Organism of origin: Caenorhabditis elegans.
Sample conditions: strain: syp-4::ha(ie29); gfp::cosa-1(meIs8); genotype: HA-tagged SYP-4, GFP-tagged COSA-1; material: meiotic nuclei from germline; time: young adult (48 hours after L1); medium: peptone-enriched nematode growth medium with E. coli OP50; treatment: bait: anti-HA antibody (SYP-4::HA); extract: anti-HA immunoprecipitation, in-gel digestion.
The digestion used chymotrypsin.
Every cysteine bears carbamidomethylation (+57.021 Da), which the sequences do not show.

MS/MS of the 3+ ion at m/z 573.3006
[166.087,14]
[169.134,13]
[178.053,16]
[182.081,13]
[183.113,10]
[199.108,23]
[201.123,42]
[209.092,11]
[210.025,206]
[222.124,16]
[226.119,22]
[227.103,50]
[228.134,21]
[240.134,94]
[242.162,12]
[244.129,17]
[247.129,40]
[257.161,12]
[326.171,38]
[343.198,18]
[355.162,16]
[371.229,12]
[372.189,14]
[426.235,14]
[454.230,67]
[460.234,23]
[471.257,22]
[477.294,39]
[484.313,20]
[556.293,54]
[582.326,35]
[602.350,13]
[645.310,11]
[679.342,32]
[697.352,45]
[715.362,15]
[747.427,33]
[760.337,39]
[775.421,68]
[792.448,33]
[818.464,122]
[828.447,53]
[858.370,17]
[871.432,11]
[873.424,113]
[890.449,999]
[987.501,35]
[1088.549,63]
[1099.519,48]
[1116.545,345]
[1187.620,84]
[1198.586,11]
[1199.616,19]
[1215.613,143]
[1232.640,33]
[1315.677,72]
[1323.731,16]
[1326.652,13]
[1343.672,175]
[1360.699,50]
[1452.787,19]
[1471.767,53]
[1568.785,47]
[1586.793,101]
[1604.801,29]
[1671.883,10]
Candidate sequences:
1) IGRRYEDPEVQKDL (prob. 0.99)
Modified residues: none; Matched intensity: 73%; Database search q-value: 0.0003; Species: Caenorhabditis elegans; Measured neutral mass: 1716.880 Da
Peak identities: internal-PE-CO (199.108), internal-PE-H2O (209.092), internal-PE (227.103), internal-VQ (228.134), b4^2 (242.162), internal-KD (244.129), y2 (247.129), internal-QK (257.161), internal-PEV (326.171), internal-QKD (372.189), internal-PEVQ (454.230), internal-VQKD (471.257), internal-PEVQK (582.326), y5 (602.350), internal-PEVQKD (697.352), a6 (747.427), b6 (775.421), y7 (828.447), b7-NH3 (873.424), b7 (890.449), b8 (987.501), a9 (1088.549), b9-NH3 (1099.519), b9 (1116.545), a10 (1187.620), b10-NH3 (1198.586), b10 (1215.613), a11 (1315.677), b11-NH3 (1326.652), b11 (1343.672), b12 (1471.767), b13-H2O (1568.785), b13 (1586.793), y13 (1604.801)